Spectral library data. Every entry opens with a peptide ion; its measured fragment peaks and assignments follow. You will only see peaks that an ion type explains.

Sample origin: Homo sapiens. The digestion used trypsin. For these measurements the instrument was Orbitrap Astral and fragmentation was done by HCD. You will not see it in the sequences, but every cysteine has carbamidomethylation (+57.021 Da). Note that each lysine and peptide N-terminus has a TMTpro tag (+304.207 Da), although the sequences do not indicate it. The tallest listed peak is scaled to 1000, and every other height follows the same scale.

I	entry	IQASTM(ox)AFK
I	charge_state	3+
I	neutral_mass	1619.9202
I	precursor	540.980
m/z | intensity | ion
--- | --- | ---
816.462 | 45 | y4
805.478 | 88 | b5
787.463 | 316 | b5-H2O
752.465 | 97 | y4-CH4SO
704.425 | 323 | b4
686.414 | 208 | b4-H2O
676.427 | 64 | a4
669.424 | 583 | y3
617.394 | 576 | b3
600.370 | 44 | b3-NH3
598.387 | 904 | y2
589.397 | 71 | a3
546.357 | 807 | b2
519.644 | 53 | parent-CH4SO+++
451.319 | 1000 | y1
418.298 | 674 | b1
390.304 | 132 | a1
320.127 | 46 | int TM(ox)A
305.213 | 162 | whole tag
249.090 | 58 | int TM(ox)
231.079 | 53 | int TM(ox)-H2O
219.079 | 75 | int M(ox)A
191.084 | 115 | int M(ox)A-CO
120.080 | 274 | imm F
Estimated probability: 0.99